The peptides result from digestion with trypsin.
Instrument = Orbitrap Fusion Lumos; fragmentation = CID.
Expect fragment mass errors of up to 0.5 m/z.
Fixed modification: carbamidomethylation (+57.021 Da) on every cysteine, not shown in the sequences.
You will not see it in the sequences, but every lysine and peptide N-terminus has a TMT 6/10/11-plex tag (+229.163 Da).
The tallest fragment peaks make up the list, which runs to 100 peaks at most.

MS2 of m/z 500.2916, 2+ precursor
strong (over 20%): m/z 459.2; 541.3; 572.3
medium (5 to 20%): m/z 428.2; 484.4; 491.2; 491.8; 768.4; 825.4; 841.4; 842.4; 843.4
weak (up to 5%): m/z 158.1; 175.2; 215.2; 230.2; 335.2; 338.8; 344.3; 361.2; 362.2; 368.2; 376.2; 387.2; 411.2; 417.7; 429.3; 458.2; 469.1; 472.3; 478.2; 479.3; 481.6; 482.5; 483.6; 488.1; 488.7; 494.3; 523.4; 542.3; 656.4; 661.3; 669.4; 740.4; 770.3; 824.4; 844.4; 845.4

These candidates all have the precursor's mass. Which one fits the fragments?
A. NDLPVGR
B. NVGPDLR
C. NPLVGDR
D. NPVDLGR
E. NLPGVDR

NDLPVGR, labeled A.

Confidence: high, 99%
Ion assignments:
y1 175.2
y4 428.2
y5 541.3
y6 656.4
b1 344.3
b2 459.2
b3 572.3
b4 669.4
b5 768.4
b6 825.4
y4-NH3 411.2
y5-H2O 523.4
a5 740.4
precursor-H2O++ 491.2
y4 M+1 429.3
y5 M+1 542.3